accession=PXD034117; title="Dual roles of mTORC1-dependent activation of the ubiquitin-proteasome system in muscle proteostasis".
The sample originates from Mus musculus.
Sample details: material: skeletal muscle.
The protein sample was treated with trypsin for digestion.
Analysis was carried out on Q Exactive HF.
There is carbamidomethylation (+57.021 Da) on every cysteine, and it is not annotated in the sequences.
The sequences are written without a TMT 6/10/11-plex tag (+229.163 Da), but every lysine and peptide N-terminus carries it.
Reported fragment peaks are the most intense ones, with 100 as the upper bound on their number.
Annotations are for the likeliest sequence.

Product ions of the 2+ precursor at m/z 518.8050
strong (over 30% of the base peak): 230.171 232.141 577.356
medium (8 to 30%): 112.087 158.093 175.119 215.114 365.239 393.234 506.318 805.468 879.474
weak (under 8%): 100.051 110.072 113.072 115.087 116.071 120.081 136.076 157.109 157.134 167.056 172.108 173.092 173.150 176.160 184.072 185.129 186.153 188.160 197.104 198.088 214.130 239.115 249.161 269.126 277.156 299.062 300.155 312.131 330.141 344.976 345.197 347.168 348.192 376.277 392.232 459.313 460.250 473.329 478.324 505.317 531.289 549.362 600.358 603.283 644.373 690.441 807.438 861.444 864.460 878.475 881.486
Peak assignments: {"112.087": "immonium R-NH3", "136.076": "immonium Y", "157.109": "y1-H2O", "157.134": "internal-LA-CO", "158.093": "y1-NH3", "175.119": "y1", "185.129": "internal-LA", "214.130": "y2-H2O", "215.114": "y2-NH3", "230.171": "whole tag", "232.141": "y2", "300.155": "internal-ALN[Deamidated]", "330.141": "y3-NH3", "347.168": "y3", "365.239": "a1", "393.234": "b1", "460.250": "y4", "478.324": "a2", "506.318": "b2", "531.289": "y5", "549.362": "a3", "577.356": "b3", "644.373": "y6", "690.441": "b4", "805.468": "b5"}
Candidate: YLALN[Deamidated]GR
Confidence in the match: near certain, 99%
Modifications: deamidation on N5
Formula: C44[13C]4H78N11[15N]O13
Mass error: +3.7 ppm
Bond coverage: 6 of 6
Taxon: Mus musculus